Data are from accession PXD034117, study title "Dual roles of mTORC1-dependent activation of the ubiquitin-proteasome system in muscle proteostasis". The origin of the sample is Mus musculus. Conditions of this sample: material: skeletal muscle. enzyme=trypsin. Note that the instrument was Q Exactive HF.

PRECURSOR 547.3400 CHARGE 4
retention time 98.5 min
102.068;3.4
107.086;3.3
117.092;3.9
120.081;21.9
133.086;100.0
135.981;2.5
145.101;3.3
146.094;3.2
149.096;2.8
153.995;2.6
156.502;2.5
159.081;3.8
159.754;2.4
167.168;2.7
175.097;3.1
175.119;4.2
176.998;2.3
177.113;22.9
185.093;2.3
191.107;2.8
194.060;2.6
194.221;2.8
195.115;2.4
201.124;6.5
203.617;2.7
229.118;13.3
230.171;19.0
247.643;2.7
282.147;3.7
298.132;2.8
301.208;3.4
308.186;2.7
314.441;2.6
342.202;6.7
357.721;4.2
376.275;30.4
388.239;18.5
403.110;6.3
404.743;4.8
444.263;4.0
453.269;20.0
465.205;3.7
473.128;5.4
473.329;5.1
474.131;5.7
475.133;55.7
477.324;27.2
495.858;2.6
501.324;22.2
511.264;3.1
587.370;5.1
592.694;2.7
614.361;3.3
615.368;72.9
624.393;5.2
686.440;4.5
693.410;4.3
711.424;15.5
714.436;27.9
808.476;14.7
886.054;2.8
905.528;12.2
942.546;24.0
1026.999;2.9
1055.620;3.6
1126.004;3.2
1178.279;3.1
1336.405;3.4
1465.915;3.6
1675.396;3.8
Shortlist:
* (+229.16)-ASINVLDLIIPPSFTK(+229.16), 99%
Calculated monoisotopic mass: 2185.3128 Da
Error: +8.3 ppm
Bond coverage: 12 of 15
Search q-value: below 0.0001
Protein: Titin (Ttn, A2ASS6)
Species: Mus musculus
Ions assigned:
- y1, 376.275
- y2, 477.324
- y3, 624.393
- y4, 711.424
- y5, 808.476
- y5++, 404.743
- y6, 905.528
- y6++, 453.269
- b1, 301.208
- b2, 388.239
- b3, 501.324
- b4, 615.368
- b5, 714.436
- b7, 942.546
- y4-H2O, 693.410
- y6-H2O++, 444.263
- a3, 473.329
- a4, 587.370
- a5, 686.440
- internal PS, 185.093
- internal PP, 195.115
- internal SI, 201.124
- internal LD, 229.118
- internal PPS, 282.147
- internal LDL, 342.202
- imm. F, 120.081
- tag ion, 230.171